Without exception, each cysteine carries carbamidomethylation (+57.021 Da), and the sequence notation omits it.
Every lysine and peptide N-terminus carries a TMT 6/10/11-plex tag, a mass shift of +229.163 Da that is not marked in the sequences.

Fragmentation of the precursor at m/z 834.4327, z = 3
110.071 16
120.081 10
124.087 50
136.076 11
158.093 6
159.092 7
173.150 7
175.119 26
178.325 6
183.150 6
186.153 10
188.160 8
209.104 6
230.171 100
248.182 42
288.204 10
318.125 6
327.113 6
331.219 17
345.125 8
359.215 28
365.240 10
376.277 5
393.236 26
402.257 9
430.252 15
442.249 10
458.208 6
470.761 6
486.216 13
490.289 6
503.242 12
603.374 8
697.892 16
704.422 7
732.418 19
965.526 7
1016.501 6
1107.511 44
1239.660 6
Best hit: EAPFTKFDPSCLFPACR, 90%
Modifications: only the fixed ones | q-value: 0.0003 | Taxon: Homo sapiens | Observed mass: 2500.276 Da | Residues whose order the peaks leave open: P3-D8, P9-F13, P14-C16
Fragment annotation:
110.071 16 none
120.081 10 immonium F
124.087 50 none
136.076 11 none
158.093 6 y1-NH3
159.092 7 none
173.150 7 none
175.119 26 y1
178.325 6 none
183.150 6 none
186.153 10 none
188.160 8 none
209.104 6 none
230.171 100 tag ion
248.182 42 none
288.204 10 none
318.125 6 y2-NH3
327.113 6 internal PSC-H2O
331.219 17 a1
345.125 8 internal PSC
359.215 28 b1
365.240 10 none
376.277 5 none
393.236 26 none
402.257 9 a2
430.252 15 b2
442.249 10 none
458.208 6 internal PSCL
470.761 6 none
486.216 13 y4-NH3
490.289 6 none
503.242 12 y4
603.374 8 none
697.892 16 b8 2+
704.422 7 none
732.418 19 none
965.526 7 none
1016.501 6 none
1107.511 44 y9
1239.660 6 none

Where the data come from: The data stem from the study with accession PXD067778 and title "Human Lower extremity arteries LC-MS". Organism(s): Homo sapiens. Recorded for this sample: material: lower extremity artery. Proteolysis: trypsin. Tandem mass spectra were obtained on TripleTOF 5600 by means of HCD fragmentation.